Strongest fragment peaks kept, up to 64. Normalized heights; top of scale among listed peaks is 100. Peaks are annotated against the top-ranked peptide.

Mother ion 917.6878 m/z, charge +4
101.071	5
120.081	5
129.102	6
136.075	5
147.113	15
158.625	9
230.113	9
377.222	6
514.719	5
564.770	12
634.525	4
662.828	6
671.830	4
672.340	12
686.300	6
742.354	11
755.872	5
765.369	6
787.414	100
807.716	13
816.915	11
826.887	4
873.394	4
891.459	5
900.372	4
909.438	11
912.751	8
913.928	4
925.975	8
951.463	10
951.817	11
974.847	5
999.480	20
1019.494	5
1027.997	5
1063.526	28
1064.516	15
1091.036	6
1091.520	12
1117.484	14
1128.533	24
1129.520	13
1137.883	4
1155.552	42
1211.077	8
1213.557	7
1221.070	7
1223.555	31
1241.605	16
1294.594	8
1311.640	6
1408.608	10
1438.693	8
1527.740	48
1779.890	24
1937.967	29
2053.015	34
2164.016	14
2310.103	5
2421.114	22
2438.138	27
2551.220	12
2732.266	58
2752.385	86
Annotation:
* 816.915 = y16++
* 1779.890 = y17+
* 925.975 = y18++
* 1937.967 = y19+
* 2053.015 = y20+
* 1091.036 = y21++
* 2310.103 = y22+
* 1155.552 = y22++
* 2438.138 = y23+
* 2551.220 = y24+
* 1311.640 = y25++
* 686.300 = b6+
* 1117.484 = b10+
* 2164.016 = y21-NH3+
* 2421.114 = y23-NH3+
* 1211.077 = y23-NH3++
* 900.372 = b8-H2O+
* 1213.557 = b11-NH3+
* 101.071 = a1+
* 230.113 = a2+
* 120.081 = immonium F
Suggested sequence: QEELDAMTQALQEQDSAFGAVHAQM[+15.9949]HAAVGQLGR[+14.0157]
Reliability: 0.30
Could also be: something unlisted - 0.70
Measured neutral mass: 3666.722 Da

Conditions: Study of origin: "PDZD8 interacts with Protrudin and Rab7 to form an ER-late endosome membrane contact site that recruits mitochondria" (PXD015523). The sample was obtained from Homo sapiens. Protein digestion was performed with trypsin. Acquisition was done on Q Exactive Plus. Where isotope peaks gave a fragment's charge, it was converted to its singly charged m/z.